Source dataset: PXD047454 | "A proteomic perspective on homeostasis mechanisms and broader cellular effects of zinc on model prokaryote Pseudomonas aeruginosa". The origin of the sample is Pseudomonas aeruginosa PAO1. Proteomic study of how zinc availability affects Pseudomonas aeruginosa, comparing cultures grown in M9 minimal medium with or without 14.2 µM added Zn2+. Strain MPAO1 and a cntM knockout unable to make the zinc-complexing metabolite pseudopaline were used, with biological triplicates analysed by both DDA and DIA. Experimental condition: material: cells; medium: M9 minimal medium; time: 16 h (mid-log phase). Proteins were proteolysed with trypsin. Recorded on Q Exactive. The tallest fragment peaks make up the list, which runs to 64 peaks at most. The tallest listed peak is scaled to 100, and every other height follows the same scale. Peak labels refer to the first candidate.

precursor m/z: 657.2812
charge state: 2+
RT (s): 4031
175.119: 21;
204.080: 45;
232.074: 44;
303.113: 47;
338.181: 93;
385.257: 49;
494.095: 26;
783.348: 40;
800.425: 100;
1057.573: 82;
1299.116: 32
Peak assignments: y1+ = 175.119, y2+ = 338.181, y6+ = 783.348, b2+ = 232.074, b3+ = 303.113, a2+ = 204.080
Top hit: C[Carbamidomethyl]AAEVC[Carbamidomethyl]AVDYR (confidence 0.99)
Modifications: carbamidomethylation on C1 and carbamidomethylation on C6; Formula: C53H84N16O19S2; Monoisotopic mass: 1312.5540 Da; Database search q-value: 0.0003; Protein match: Probable esterase/deacetylase (PA2098, Q9I217); Taxon: Pseudomonas aeruginosa